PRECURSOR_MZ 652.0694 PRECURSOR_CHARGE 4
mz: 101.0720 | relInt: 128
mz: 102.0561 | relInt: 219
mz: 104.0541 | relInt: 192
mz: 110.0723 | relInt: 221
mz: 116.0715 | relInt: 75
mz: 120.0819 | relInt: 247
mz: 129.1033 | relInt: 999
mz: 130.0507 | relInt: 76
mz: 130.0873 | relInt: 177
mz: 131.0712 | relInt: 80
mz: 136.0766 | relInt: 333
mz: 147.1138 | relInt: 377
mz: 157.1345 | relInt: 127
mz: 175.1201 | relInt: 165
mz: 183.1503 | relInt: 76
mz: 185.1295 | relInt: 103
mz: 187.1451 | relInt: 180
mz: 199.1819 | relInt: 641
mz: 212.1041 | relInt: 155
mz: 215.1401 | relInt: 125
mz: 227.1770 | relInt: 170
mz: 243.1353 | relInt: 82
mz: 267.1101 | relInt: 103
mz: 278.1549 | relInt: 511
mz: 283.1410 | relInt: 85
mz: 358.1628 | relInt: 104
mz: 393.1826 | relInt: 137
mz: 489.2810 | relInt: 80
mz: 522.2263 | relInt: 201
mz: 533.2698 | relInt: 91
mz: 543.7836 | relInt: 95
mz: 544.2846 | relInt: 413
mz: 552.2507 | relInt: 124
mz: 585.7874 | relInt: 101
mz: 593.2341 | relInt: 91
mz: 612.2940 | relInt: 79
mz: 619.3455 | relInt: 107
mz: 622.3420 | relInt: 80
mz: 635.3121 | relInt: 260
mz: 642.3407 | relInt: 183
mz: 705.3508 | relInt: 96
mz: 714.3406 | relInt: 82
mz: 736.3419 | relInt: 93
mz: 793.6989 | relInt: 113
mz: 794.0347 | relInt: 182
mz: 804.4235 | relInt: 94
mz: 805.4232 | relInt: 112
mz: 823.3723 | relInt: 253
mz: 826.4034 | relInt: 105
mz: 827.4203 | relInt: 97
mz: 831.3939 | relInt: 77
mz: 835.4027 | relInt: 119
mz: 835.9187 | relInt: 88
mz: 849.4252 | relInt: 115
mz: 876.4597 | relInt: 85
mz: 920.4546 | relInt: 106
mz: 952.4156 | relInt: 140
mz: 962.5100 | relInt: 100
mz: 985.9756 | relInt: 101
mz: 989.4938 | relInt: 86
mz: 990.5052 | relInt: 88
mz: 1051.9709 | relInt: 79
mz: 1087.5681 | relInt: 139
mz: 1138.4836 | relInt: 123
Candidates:
1) IIEHNIRNDKYAGEEGMIEDMK (confidence 99%)
Molecular formula: C110H177N31O38S2
Monoisotopic mass: 2604.2312 Da
Intensity explained: 63%
Bond coverage: 11 of 21
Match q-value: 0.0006
Residues whose order the peaks leave open: E3-A12, G13-E14
Fragment assignments: 102.0561 imm E; 104.0541 imm M; 110.0723 imm H; 129.1033 y1-H2O; 130.0873 y1-NH3; 136.0766 imm Y; 147.1138 y1; 199.1819 a2; 215.1401 int. IE-CO; 227.1770 b2; 243.1353 int. IE; 267.1101 int. EH; 278.1549 y2; 358.1628 int. IED; 393.1826 y3; 522.2263 y4; 544.2846 b9-H2O^2; 635.3121 y5; 793.6989 y20^3; 794.0347 y20^3 iso1; 823.3723 y7; 827.4203 b14^2; 831.3939 y21^3; 920.4546 b16^2; 952.4156 y8; 985.9756 b17^2; 1087.5681 b9-H2O; 1138.4836 y10

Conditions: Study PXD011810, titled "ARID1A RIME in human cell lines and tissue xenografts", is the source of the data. The sample was sourced from Homo sapiens. Sample conditions: treatment: BRG1 immunoprecipitation; extract: chromatin-bound proteins (RIME); method: Q Exactive HF, data-dependent MS2, label-free. Proteolytic enzyme: trypsin. Ion dissociation was performed by HCD.